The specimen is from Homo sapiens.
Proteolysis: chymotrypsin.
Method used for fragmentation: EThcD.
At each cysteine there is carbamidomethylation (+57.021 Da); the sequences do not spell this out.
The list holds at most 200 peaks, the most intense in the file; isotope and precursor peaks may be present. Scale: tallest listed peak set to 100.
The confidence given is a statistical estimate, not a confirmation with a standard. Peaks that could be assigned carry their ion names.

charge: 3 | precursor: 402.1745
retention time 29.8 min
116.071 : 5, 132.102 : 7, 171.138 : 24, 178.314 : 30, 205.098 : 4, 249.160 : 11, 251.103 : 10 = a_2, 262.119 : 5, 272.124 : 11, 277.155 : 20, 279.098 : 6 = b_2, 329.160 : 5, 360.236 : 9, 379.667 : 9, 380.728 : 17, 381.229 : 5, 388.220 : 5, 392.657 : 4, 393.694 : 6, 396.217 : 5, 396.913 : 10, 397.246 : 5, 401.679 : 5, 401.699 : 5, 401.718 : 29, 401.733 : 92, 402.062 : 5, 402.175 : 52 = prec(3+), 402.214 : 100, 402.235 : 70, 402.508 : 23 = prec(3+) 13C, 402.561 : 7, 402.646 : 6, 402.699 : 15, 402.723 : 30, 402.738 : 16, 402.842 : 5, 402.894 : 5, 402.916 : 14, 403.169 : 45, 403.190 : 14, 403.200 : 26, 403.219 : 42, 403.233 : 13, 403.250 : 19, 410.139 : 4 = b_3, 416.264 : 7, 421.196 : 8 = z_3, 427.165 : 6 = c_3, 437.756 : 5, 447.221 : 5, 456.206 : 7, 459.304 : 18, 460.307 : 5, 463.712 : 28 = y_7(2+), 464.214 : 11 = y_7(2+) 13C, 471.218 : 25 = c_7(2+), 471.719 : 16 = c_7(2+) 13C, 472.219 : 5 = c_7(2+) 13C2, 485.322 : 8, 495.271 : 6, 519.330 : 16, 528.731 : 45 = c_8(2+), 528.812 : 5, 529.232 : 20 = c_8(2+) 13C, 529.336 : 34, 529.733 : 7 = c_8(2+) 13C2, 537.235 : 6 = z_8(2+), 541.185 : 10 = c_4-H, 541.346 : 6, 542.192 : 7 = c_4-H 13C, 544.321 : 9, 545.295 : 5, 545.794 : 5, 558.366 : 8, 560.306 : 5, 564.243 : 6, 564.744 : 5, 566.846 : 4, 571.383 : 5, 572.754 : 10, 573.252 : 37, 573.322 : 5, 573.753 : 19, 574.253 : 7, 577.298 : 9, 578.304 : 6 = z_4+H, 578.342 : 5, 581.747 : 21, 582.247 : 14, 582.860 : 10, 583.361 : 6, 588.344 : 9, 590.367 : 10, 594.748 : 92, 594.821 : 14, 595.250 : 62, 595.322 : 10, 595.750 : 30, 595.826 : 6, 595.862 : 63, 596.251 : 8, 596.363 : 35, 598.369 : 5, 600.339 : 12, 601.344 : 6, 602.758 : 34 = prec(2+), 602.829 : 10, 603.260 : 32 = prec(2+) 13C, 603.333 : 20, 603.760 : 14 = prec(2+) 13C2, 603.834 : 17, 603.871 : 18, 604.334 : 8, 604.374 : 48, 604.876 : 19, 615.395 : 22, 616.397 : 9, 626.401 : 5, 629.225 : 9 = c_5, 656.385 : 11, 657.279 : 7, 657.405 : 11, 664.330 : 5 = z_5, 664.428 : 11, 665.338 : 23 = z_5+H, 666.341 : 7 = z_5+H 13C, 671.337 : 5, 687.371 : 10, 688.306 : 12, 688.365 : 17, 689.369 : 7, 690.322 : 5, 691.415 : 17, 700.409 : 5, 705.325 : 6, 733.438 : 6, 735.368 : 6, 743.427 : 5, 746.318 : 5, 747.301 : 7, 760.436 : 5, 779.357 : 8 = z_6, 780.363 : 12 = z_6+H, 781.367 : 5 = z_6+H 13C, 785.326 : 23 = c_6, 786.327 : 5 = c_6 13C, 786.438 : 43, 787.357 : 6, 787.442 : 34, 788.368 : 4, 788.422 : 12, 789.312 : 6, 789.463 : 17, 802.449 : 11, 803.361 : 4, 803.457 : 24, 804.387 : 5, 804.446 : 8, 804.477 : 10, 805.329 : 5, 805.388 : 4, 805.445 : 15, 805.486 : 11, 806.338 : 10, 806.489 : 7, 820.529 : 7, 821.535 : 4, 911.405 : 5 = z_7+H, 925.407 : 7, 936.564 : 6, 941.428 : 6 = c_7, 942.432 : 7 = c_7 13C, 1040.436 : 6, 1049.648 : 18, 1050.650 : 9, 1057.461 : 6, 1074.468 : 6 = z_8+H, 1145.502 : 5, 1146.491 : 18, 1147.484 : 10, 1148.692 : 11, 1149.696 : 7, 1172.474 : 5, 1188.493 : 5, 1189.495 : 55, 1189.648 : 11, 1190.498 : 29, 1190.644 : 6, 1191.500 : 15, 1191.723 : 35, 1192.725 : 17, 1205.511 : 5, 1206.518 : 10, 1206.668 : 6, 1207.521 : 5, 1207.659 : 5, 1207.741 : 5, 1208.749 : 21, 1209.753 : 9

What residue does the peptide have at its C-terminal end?
F (phenylalanine).

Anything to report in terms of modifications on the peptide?
No modifications to list.

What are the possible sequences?
1. DYMDSRRDF | 99%

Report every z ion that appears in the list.
z3, z5, z6 and z8.